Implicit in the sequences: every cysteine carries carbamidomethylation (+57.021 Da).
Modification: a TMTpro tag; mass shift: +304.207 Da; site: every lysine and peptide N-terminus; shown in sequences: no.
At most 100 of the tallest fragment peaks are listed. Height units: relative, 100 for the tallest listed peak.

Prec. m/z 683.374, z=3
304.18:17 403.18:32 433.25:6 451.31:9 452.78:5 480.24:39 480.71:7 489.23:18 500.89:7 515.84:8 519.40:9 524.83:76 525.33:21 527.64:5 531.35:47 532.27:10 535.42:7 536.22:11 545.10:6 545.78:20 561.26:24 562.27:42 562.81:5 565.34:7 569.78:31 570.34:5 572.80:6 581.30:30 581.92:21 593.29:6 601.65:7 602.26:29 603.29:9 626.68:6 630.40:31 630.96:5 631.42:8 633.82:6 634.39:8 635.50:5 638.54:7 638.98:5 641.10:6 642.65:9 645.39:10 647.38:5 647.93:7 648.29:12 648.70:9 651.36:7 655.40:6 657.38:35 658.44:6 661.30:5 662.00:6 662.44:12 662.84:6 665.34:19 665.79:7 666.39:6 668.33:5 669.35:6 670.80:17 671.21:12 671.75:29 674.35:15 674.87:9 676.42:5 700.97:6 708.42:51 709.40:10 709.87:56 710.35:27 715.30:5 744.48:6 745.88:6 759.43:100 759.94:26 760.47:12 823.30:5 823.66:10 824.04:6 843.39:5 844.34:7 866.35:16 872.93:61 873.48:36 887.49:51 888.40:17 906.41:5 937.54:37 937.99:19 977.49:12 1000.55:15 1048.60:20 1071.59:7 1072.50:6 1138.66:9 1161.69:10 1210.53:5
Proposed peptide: QAGFPTAALQEVQVER
Match probability: 0.99
Lower-ranked matches: none
PTMs: only the fixed ones
Chemical formula: C84[13C]7H147N23[15N]2O28
Calculated monoisotopic mass: 2047.1023 Da
Backbone bonds with an ion: 12 of 15
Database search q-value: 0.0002
Protein: Forsythia cell detaching factor protein (KY5_6874c, A0A291QJY9)
Location: 289-304
Species: Streptomyces formicae
Residues the ladder does not order: A2-G3, P5-A7
Peak annotations:
304.18,y2
403.18,y3
433.25,b1
500.89,y8^2
524.83,b8^2
531.35,y4
532.27,y4 iso1
536.22,y9^2
561.26,b3
581.30,b9^2
630.40,y5
645.39,b10^2
670.80,y12^2
708.42,b4
709.40,b4 iso1
709.87,b11^2
744.48,y13^2
759.43,y6
823.66,b13^2
872.93,b14^2
887.49,y7
888.40,y7 iso1
937.54,b15^2
977.49,b7
1000.55,y8
1048.60,b8
1071.59,y9
1072.50,y9 iso1
1161.69,b9

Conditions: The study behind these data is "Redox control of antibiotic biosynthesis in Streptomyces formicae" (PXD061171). Organism of origin: Streptomyces formicae. Digestion protease: trypsin. MS/MS on Orbitrap Eclipse, fragmentation by CID. Fragment masses are of low resolution, good to about 0.5 m/z.